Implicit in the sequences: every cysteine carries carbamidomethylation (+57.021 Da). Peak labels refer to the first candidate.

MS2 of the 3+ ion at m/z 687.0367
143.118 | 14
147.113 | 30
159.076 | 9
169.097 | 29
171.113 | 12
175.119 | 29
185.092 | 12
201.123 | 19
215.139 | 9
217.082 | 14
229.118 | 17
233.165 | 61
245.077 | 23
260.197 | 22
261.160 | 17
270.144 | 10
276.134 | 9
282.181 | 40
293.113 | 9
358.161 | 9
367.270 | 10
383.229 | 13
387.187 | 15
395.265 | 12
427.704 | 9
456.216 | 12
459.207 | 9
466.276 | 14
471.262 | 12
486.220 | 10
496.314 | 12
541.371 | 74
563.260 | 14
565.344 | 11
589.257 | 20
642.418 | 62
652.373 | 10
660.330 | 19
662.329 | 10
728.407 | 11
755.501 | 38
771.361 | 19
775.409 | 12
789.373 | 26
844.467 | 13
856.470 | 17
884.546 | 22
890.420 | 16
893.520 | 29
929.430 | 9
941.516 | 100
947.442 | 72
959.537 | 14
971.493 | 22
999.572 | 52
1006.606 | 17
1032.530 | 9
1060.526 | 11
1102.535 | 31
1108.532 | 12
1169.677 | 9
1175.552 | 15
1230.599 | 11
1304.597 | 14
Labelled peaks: 147.11 [y1+ +K], 260.20 [y2+ +I], 541.37 [y5+ +PAL], 642.42 [y6+ +T], 755.50 [y7+ +L], 884.55 [y8+ +E], 999.57 [y9+ +D], 1169.68 [y11+ +GL], 589.26 [b5+], 789.37 [b7+ +VT], 890.42 [b8+ +T], 947.44 [b9+ +G], 1060.53 [b10+ +L], 1175.55 [b11+ +D], 1304.60 [b12+ +E], 771.36 [b7-H2O+], 929.43 [b9-H2O+], 1032.53 [a10+], 270.14 [internal TPA], 282.18 [internal PAL], 358.16 [internal LDE], 383.23 [internal LTPA], 387.19 [internal TGLD], 395.27 [internal PALI], 459.21 [internal DELT]
Top candidate: ERESSVTTGLDELTPALIK
How sure: confident, 99%
Mods: none
Formula: C88H151N23O33
Error: +1.8 ppm
Cleavages seen: 11 of 18
Neutral mass: 2058.088 Da
Order not fixed by the main ion series: E1-S5, V6-T7, P15-L17

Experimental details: Origin (species): Dicentrarchus labrax. Conditions of this sample: material: liver; time: 85 days of feeding. Digestion enzyme: trypsin. Mass spectrometer used: Q Exactive.